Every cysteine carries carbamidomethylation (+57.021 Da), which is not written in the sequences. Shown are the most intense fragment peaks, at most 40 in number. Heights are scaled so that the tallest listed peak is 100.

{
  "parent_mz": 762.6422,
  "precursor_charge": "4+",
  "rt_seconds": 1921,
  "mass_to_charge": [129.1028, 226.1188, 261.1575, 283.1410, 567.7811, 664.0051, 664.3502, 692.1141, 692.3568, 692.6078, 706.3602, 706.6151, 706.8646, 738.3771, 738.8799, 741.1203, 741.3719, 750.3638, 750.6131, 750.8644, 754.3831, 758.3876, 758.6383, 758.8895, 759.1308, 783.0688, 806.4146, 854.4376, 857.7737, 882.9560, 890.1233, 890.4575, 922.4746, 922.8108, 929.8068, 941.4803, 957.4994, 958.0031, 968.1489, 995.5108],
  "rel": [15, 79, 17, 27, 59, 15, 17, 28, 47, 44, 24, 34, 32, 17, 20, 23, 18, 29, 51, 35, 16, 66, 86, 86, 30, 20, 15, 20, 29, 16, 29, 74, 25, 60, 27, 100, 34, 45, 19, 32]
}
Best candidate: PQGPPPQGGNKPQGPPPPGKPQGPPPQGDNK (good)
Mods: none | Molecular formula: C134H207N41O41 | Monoisotopic mass: 3046.5373 Da | Intensity explained: 73% | Protein match: Basic salivary proline-rich protein 2 (PRB2, P02812) | Order not shown by the fragments: P6-K11, P12-Q13, P15-K20, P21-D29, N30-K31
Matched peaks:
y1-H2O	129.1028
b2	226.1188
y2	261.1575
b3	283.1410
y11^2	567.7811
y20^3	664.0051
y29^4	706.3602
y29^4 isotope	706.6151
y29^4 2nd isotope	706.8646
y30^4	738.3771
b8-H2O	741.3719
p-NH3^4	758.3876
p-NH3^4 isotope	758.6383
b16-H2O^2	758.8895
y17^2	854.4376
y26^3	857.7737
y18^2	882.9560
y27^3	890.1233
y27^3 isotope	890.4575
y28^3	922.4746
y28^3 isotope	922.8108
b29^3	929.8068
y29^3	941.4803
b20^2	957.4994
b20^2 isotope	958.0031
y20^2	995.5108

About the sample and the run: This sample is of Homo sapiens origin. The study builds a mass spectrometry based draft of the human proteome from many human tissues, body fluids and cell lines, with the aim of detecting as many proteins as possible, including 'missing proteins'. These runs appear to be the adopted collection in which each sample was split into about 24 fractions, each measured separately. Enzyme: trypsin. Fragmentation was carried out by HCD.